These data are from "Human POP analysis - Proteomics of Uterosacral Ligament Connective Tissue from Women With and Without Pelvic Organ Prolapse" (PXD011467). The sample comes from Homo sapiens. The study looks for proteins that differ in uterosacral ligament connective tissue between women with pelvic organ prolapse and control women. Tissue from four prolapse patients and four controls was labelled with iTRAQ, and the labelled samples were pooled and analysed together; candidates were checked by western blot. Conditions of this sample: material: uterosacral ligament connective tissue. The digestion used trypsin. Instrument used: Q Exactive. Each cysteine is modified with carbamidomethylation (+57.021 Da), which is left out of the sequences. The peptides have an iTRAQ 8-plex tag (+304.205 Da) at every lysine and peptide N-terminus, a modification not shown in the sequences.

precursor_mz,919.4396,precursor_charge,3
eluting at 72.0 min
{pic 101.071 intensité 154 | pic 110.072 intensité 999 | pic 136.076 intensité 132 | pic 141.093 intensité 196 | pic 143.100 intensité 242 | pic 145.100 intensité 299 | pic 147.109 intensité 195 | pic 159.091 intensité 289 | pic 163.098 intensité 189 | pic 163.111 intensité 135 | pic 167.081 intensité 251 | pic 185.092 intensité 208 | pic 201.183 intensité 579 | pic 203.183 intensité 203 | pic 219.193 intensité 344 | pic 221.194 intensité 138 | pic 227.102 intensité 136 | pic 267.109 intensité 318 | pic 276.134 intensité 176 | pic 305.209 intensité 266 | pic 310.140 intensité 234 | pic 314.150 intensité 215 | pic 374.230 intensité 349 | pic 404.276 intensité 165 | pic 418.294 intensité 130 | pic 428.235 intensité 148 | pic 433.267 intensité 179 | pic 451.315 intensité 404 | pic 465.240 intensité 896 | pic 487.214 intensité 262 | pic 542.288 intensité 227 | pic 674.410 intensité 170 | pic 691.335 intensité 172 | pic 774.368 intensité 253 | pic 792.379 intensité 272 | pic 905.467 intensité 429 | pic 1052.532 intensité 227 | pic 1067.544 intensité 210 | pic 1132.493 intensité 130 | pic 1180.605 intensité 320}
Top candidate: CPETLFQPSFIGMESAGIHETT, 90%
Mods: only the fixed ones
Chemical formula: C114[13C]7H186N29[15N]O39S2
Precursor mass error: -6.2 ppm
Matched intensity: 40%
Bonds covered: 8 of 21
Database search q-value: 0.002
Precursor neutral mass: 2755.297 Da
Cleavage: one end was not made by the enzyme
Order taken from the database: P2-E3, P8-I11, G12-I18, H19-T22
Ions assigned:
{pic 101.071 intensité 154 (imm. Q) | pic 110.072 intensité 999 (imm. H) | pic 136.076 intensité 132 (unknown) | pic 141.093 intensité 196 (unknown) | pic 143.100 intensité 242 (unknown) | pic 145.100 intensité 299 (unknown) | pic 147.109 intensité 195 (unknown) | pic 159.091 intensité 289 (unknown) | pic 163.098 intensité 189 (unknown) | pic 163.111 intensité 135 (unknown) | pic 167.081 intensité 251 (unknown) | pic 185.092 intensité 208 (unknown) | pic 201.183 intensité 579 (unknown) | pic 203.183 intensité 203 (unknown) | pic 219.193 intensité 344 (unknown) | pic 221.194 intensité 138 (unknown) | pic 227.102 intensité 136 (unknown) | pic 267.109 intensité 318 (unknown) | pic 276.134 intensité 176 (unknown) | pic 305.209 intensité 266 (intact tag) | pic 310.140 intensité 234 (unknown) | pic 314.150 intensité 215 (unknown) | pic 374.230 intensité 349 (unknown) | pic 404.276 intensité 165 (unknown) | pic 418.294 intensité 130 (unknown) | pic 428.235 intensité 148 (unknown) | pic 433.267 intensité 179 (unknown) | pic 451.315 intensité 404 (unknown) | pic 465.240 intensité 896 (b1) | pic 487.214 intensité 262 (y4) | pic 542.288 intensité 227 (unknown) | pic 674.410 intensité 170 (unknown) | pic 691.335 intensité 172 (b3) | pic 774.368 intensité 253 (b4-H2O) | pic 792.379 intensité 272 (b4) | pic 905.467 intensité 429 (b5) | pic 1052.532 intensité 227 (b6) | pic 1067.544 intensité 210 (unknown) | pic 1132.493 intensité 130 (y11) | pic 1180.605 intensité 320 (b7)}